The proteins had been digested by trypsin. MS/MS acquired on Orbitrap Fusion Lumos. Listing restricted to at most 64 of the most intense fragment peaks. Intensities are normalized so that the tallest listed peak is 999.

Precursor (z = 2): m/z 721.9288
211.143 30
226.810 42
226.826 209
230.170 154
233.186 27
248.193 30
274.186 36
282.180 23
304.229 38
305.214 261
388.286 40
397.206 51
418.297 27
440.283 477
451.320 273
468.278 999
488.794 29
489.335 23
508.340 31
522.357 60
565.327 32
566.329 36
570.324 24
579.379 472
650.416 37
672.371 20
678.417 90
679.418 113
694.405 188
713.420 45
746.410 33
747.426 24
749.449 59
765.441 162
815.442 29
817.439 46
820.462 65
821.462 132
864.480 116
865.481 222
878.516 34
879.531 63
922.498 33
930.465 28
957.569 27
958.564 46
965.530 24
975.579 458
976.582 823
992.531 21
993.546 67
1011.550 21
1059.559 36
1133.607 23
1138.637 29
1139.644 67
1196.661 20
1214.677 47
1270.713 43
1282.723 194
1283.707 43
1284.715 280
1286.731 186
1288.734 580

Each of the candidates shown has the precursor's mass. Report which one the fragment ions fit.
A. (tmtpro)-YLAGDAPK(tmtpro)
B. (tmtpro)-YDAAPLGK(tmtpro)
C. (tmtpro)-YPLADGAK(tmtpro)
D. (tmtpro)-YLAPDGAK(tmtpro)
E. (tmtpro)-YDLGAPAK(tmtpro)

(tmtpro)-YPLADGAK(tmtpro), candidate C.

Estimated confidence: firm
Fragment matches:
211.143,internal-PL
282.180,internal-PLA
305.214,whole tag
397.206,internal-PLAD
440.283,a(1)+
451.320,y(1)+
468.278,b(1)+
522.357,y(2)+
565.327,b(2)+
579.379,y(3)+
650.416,a(3)+
678.417,b(3)+
694.405,y(4)+
713.420,prec-NH3++
747.426,y(5)-H2O+
749.449,b(4)+
765.441,y(5)+
864.480,b(5)+
878.516,y(6)+
957.569,y(7)-H2O+
975.579,y(7)+
992.531,b(7)+